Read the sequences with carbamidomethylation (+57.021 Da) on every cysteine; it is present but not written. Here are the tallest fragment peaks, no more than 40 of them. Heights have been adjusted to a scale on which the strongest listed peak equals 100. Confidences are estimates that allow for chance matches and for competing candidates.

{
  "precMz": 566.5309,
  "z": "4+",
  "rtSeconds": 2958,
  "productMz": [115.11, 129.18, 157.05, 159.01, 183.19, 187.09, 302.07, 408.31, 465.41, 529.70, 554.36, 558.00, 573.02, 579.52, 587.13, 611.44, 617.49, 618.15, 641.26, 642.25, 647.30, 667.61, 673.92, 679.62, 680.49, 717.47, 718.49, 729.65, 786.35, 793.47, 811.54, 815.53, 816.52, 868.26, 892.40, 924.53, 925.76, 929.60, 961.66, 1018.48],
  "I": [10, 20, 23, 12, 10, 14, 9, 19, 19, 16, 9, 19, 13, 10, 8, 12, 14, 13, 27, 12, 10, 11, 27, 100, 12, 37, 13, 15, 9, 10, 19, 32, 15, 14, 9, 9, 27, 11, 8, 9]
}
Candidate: (+43.01)-AIDADFEKADSKNPAHYSIK
P(correct): 0.85
Close rivals: n/a
Mods: carbamylation on the N-terminus | Molecular formula: C99H151N27O34 | Error: +1.2 ppm | Matched intensity: 55% | Measured neutral mass: 2262.094 Da | Order not fixed by the main ion series: F6-D10, S11-K12, P14-A15, H16-K20
Ion assignments: 115.11: b1; 129.18: y1-H2O; 408.31: y7(2+); 465.41: y8(2+); 573.02: y10(2+); 617.49: y16(3+); 641.26: y17(3+); 647.30: y5; 679.62: y18(3+); 717.47: y19(3+); 815.53: y7; 816.52: y7 M+1; 868.26: y15(2+); 925.76: y16(2+); 929.60: y8; 1018.48: y18(2+)

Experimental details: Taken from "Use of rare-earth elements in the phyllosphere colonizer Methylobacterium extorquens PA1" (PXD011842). The sample derives from Methylorubrum extorquens PA1. Recorded for this sample: strain: PA1; material: bacterial cells; setting: in planta (Arabidopsis thaliana phyllosphere). Digestion of the proteins employed trypsin. Measured on Orbitrap Fusion (HCD). Fragments were measured at unit resolution, so match them within 0.5 m/z.